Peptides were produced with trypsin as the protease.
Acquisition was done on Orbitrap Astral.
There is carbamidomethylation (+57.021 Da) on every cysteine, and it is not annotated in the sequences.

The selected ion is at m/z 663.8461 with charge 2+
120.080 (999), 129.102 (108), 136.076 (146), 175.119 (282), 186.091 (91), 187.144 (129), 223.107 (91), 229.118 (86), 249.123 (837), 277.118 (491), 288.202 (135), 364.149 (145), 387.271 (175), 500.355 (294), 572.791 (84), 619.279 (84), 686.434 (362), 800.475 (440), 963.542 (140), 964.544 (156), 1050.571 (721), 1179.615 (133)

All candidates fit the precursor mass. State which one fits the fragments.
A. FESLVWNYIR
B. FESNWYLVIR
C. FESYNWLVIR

Option C, FESYNWLVIR. The b and y ion matches total 7 for A, 9 for B and 11 for C.

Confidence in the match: 0.99
Assigned peaks:
- y_1+, 175.119
- y_2+, 288.202
- y_3+, 387.271
- y_4+, 500.355
- y_5+, 686.434
- y_6+, 800.475
- y_7+, 963.542
- y_8+, 1050.571
- y_9+, 1179.615
- b_2+, 277.118
- b_3+, 364.149
- a_2+, 249.123
- Imm-F, 120.080
- Imm-Y, 136.076
- y_7+ M+1, 964.544